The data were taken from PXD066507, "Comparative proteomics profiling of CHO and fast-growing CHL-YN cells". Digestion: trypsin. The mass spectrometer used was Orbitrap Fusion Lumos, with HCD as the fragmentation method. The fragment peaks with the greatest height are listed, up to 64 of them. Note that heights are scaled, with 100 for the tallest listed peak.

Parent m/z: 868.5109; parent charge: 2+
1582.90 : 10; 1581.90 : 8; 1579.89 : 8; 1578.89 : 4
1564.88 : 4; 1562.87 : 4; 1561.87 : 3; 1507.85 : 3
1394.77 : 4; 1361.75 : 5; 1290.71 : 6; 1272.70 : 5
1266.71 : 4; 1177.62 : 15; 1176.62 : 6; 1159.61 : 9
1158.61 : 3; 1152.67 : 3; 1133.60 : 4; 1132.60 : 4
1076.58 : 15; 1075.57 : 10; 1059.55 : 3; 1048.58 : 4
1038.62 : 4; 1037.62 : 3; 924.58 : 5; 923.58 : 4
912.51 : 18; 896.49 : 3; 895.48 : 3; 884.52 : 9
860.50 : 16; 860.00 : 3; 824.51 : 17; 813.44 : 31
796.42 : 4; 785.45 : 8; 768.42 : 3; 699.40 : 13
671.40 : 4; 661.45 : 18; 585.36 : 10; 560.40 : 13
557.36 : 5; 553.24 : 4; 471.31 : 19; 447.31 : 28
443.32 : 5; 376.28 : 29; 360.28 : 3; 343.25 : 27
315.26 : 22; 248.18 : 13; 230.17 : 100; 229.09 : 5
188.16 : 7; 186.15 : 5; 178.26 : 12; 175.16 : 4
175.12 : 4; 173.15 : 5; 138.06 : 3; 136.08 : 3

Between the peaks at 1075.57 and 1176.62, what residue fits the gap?
Delta = 101.05; match: threonine (T) (residue mass 101.05).

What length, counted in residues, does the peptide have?
It has 11 residues.

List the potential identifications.
[TMT6plex]-LQNNNVYTIAK[TMT6plex], probability 0.99

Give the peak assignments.
376.28,y1+
447.31,y2+
560.40,y3+
661.45,y4+
824.51,y5+
923.58,y6+
1037.62,y7+
343.25,b1+
471.31,b2+
585.36,b3+
699.40,b4+
813.44,b5+
912.51,b6+
1075.57,b7+
1176.62,b8+
796.42,b5-NH3+
895.48,b6-NH3+
1158.61,b8-H2O+
315.26,a1+
443.32,a2+
557.36,a3+
671.40,a4+
785.45,a5+
884.52,a6+
860.00,parent-NH3++
229.09,NN internal
136.08,immonium Y
230.17,tag ion

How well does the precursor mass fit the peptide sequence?
m/z (calc) = 868.5090; error = +2.2 ppm.